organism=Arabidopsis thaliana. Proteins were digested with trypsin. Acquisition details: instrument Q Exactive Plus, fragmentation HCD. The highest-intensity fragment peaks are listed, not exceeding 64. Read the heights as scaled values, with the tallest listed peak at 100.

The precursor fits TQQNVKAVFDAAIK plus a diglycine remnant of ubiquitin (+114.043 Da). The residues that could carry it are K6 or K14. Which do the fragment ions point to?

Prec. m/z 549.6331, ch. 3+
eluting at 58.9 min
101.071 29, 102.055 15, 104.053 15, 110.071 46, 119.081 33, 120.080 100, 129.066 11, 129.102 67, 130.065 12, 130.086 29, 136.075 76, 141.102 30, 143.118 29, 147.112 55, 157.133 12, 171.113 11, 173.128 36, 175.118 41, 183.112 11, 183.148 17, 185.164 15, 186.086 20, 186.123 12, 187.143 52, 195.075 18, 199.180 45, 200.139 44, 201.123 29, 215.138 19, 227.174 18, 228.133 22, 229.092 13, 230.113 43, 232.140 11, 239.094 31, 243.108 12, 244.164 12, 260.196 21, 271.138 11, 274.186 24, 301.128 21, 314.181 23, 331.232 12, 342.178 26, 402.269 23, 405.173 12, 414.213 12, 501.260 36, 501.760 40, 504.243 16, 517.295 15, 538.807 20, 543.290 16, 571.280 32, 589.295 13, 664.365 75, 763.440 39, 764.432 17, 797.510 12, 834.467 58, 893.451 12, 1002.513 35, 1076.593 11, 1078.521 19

The modification resides on K6; written in full, TQQNVK[GG]AVFDAAIK. The assignment to K6 agrees with y1 at 147.112, y6 at 664.365 and y8 at 834.467, while the assignment to K14 does not.

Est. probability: 99%
Ions assigned:
Q immonium 101.071
F immonium 120.080
y1-H2O 129.102
y1-NH3 130.086
y1 147.112
b2 230.113
y2 260.196
y3 331.232
internal QNV 342.178
y4 402.269
internal FDAA 405.173
y5 517.295
y9++ 538.807
a5 543.290
b5 571.280
y6 664.365
y7 763.440
y8 834.467
y9 1076.593